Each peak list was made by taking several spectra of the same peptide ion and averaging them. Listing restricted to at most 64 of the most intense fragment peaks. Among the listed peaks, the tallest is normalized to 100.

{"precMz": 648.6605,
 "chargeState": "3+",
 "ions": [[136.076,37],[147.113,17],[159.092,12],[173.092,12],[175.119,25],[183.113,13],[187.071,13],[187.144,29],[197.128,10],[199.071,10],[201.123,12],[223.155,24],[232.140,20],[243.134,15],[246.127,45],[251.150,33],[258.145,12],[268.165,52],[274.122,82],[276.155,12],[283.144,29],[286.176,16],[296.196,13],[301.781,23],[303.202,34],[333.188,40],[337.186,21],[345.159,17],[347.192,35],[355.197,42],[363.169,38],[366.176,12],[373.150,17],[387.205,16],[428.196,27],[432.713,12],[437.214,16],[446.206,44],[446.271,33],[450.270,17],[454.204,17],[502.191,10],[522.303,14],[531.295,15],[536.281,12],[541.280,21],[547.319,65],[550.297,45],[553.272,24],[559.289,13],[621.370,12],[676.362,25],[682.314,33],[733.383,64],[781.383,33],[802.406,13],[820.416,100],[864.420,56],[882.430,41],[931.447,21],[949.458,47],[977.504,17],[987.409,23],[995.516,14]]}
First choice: TQSHVEVTLESGETLTGR (prob. 99%)
Mods: none; Molecular formula: C80H134N24O32; Theoretical neutral mass: 1942.9596 Da; Share of listed intensity explained: 45%; Bond coverage: 14 of 17; Source protein: 2-octaprenyl-6-methoxyphenol hydroxylase (ubiH, P25534); Position in protein: 139-156; Protein's organism: Escherichia coli
Identified fragments: y1 175.12, y2 232.14, y3 333.19, y4 446.27, y5 547.32, y6 676.36, y7 733.38, y8 820.42, y9 949.46, b4 454.20, b5 553.27, b6 682.31, b7 781.38, b8 882.43, b9 995.52, y8-H2O 802.41, y9-H2O 931.45, b8-H2O 864.42, b8-H2O 2+ 432.71, b9-H2O 977.50, int(VT-H2O) 183.11, int(GE) 187.07, int(VT) 201.12, int(LE) 243.13, int(HVE) 366.18

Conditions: Species of origin: Escherichia coli. Precursors were fragmented using HCD.